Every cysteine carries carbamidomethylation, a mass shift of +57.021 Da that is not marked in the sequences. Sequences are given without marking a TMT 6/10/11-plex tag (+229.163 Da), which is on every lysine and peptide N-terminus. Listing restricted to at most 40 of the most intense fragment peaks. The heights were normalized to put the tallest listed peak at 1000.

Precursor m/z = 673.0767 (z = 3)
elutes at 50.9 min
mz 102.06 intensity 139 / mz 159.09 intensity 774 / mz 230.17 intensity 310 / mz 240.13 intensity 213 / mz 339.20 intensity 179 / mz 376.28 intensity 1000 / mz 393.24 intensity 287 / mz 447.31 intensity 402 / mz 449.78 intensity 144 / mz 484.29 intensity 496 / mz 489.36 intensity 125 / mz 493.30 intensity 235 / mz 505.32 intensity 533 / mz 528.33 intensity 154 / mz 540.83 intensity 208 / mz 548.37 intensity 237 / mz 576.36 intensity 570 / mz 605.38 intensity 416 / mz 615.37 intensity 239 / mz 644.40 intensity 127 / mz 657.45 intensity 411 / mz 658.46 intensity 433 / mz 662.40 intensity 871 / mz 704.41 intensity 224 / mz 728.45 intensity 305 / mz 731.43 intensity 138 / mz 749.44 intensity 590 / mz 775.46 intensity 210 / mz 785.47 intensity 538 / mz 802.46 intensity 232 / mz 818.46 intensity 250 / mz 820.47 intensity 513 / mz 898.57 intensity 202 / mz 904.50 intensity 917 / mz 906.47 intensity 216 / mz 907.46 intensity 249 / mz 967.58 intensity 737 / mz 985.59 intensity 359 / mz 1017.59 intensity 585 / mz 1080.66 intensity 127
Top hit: NLASLGLSLVASGGTAK - 99%
Modifications: only the fixed ones; Monoisotopic mass: 2016.1985 Da; Precursor mass error: +4.8 ppm; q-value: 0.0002; Protein match: Bifunctional purine biosynthesis protein ATIC (Atic, O35567); Residues: 23-39; Observed mass: 2016.208 Da
Ions assigned: whole tag = 230.17 | y(1) = 376.28 | y(2) = 447.31 | b(3) = 528.33 | y(3) = 548.37 | y(4) = 605.38 | b(4) = 615.37 | y(5)-H2O = 644.40 | y(5) = 662.40 | b(5) = 728.45 | y(6)-H2O = 731.43 | y(6) = 749.44 | b(6) = 785.47 | y(7)-H2O = 802.46 | y(7) = 820.47 | b(7) = 898.57 | b(8)-H2O = 967.58 | b(8) = 985.59 | b(9)-H2O = 1080.66

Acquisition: organism=Rattus norvegicus. Conditions of this sample: material: adenohypophysis; multiplexed conditions: negative control and GnRH (gonadorelin) treated. Proteolysis was carried out with trypsin. MS2 spectra: HCD, acquired on Q Exactive HF.